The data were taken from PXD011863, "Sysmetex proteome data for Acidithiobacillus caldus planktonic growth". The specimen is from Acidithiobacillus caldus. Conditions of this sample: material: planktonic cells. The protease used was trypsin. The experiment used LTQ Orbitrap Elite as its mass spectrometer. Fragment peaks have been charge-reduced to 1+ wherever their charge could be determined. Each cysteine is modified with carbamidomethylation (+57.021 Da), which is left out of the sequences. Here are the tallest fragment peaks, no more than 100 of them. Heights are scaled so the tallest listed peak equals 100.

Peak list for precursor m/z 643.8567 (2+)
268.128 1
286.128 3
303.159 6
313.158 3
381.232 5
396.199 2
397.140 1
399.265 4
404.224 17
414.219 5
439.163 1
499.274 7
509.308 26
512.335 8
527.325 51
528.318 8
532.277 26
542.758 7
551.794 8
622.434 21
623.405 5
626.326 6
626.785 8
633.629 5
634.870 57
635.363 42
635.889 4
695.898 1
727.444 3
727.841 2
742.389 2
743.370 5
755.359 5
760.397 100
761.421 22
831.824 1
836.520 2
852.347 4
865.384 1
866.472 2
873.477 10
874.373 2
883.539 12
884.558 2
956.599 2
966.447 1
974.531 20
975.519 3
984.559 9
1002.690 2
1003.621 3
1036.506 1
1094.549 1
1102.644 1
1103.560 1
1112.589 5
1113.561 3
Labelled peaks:
404.224	y3
532.277	y4
760.397	y6
873.477	y7
974.531	y8
551.794	y9++
414.219	b4
527.325	b5
984.559	b9
1112.589	b10
742.389	y6-H2O
743.370	y6-NH3
509.308	b5-H2O
866.472	b8-NH3
1094.549	b10-H2O
634.870	precursor-H2O++
635.363	precursor-NH3++
975.519	y8 isotope
Possible peptides:
- ALQTLIDQTQR | confident
Modifications: none | Chemical formula: C54H95N17O19 | Calculated mass: 1285.6990 Da | Share of listed intensity explained: 69% | Backbone bonds with an ion: 8 of 10 | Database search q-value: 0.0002 | Taxon: Acidithiobacillus caldus | Precursor neutral mass: 1285.699 Da | Residues the ladder does not order: A1-L2, I6-D7